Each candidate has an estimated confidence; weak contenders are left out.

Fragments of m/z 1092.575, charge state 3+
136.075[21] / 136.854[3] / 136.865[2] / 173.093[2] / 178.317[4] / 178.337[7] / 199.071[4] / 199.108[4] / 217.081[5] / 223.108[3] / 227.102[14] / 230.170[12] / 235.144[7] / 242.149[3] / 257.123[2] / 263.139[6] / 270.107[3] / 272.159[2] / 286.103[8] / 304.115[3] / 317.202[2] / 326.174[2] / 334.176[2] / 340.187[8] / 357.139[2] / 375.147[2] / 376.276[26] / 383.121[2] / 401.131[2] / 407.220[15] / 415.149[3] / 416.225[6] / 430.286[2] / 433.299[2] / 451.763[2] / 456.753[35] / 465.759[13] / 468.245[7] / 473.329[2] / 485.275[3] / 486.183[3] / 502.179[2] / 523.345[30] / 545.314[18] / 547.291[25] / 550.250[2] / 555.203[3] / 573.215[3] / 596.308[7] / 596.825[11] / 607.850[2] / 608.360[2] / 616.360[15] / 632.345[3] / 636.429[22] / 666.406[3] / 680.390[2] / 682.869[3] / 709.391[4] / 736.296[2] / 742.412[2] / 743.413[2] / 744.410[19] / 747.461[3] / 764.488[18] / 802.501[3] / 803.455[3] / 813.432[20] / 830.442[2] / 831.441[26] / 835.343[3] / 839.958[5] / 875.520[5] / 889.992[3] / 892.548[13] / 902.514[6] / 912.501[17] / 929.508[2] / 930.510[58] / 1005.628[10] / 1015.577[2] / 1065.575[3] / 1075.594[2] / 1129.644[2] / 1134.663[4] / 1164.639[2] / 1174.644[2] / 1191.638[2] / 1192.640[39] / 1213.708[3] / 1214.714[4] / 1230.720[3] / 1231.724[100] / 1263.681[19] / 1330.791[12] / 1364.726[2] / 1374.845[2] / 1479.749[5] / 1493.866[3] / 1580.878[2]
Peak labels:
- 376.28: y1 +K(tmt)
- 523.35: y2 +F
- 636.43: y3 +L
- 764.49: y4 +Q
- 892.55: y5 +Q
- 1005.63: y6 +L
- 1134.66: y7 +E
- 1231.72: y8 +P
- 1330.79: y9 +V
- 1493.87: y10 +Y
- 1580.88: y11 +S
- 317.20: b1 +(tmt)-S
- 430.29: b2 +L
- 545.31: b3 +D
- 744.41: b5 +AQ
- 831.44: b6 +S
- 930.51: b7 +V
- 1192.64: b9 +YV
- 1263.68: b10 +A
- 1364.73: b11 +T
- 1479.75: b12 +D
- 747.46: y4-NH3
- 875.52: y5-NH3
- 1213.71: y8-H2O
- 607.85: y8-NH3++
- 813.43: b6-H2O
- 912.50: b7-H2O
- 902.51: a7
- 1164.64: a9
- 173.09: int. AT
- 199.07: int. TD-H2O
- 199.11: int. PE-CO
- 217.08: int. TD
- 227.10: int. PE
- 235.14: int. VY-CO
- 242.15: int. LQ
- 257.12: int. QQ
- 263.14: int. VY
- 272.16: int. VAT
- 286.10: int. TDS-H2O
- 304.12: int. TDS
- 326.17: int. VPE
- 334.18: int. YVA
- 340.19: int. PEL
- 468.25: int. PELQ
- 596.31: int. PELQQ
- 709.39: int. PELQQL
- 136.08: immonium Y
- 230.17: intact tag
- 1214.71: y8-H2O isotope
Putative peptide: (tmt)-SLDAQSVYVATDSESYVPELQQLFK(tmt)
ID confidence: near certain
PTMs: a TMT 6/10/11-plex tag on the N-terminus and a TMT 6/10/11-plex tag on K25 | Cleavages seen: 21 of 24 | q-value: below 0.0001 | Source protein: GDP-fucose protein O-fucosyltransferase 1 (POFUT1, Q9H488) | Location: 300-324 | Neutral mass: 3274.703 Da | Stretches of unproven order: A4-Q5, Y8-V9, S13-E14

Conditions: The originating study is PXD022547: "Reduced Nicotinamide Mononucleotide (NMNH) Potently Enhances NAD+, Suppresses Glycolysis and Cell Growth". The sample originates from Homo sapiens. The sample: material: cultured cells. The proteins were cleaved with trypsin. Peptides were fragmented with HCD and the spectra were recorded on Orbitrap Fusion Lumos.